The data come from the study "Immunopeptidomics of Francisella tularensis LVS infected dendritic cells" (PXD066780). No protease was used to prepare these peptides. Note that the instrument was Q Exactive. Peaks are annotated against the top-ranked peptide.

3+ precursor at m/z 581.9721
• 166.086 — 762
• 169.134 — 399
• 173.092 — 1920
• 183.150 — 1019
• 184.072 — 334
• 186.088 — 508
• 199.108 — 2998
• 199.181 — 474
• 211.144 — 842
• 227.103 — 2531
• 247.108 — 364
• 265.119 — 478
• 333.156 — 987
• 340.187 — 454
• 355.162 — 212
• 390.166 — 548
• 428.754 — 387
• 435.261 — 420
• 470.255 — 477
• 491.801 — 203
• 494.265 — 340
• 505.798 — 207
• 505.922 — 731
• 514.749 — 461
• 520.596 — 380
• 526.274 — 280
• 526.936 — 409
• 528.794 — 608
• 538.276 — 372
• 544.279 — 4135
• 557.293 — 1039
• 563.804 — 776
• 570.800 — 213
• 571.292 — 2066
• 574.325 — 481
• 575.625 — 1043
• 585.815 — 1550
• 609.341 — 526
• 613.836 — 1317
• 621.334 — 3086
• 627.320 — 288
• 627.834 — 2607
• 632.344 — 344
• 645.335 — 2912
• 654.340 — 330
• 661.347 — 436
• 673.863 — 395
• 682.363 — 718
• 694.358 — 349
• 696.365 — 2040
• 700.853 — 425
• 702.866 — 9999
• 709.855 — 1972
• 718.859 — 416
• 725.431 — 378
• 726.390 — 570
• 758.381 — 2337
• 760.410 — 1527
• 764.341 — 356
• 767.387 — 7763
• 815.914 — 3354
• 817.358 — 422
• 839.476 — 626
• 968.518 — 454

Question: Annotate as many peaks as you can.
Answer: y7²⁺ 428.75, y9²⁺ 528.79, y10²⁺ 585.82, y11²⁺ 621.33, y12²⁺ 702.87, y13²⁺ 767.39, y14²⁺ 815.91, y14³⁺ 544.28, b2 211.14, b3 340.19, y5-NH3 627.32, y6-NH3 726.39, y7-NH3 839.48, y8-NH3 968.52, y12-NH3²⁺ 694.36, y13-H2O²⁺ 758.38, a2 183.15, int AN 186.09, int PE-CO 199.11, int PE 227.10, int PEY 390.17

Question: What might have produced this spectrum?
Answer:
#1 LPEYANAEIVRTRDP (confidence 99%)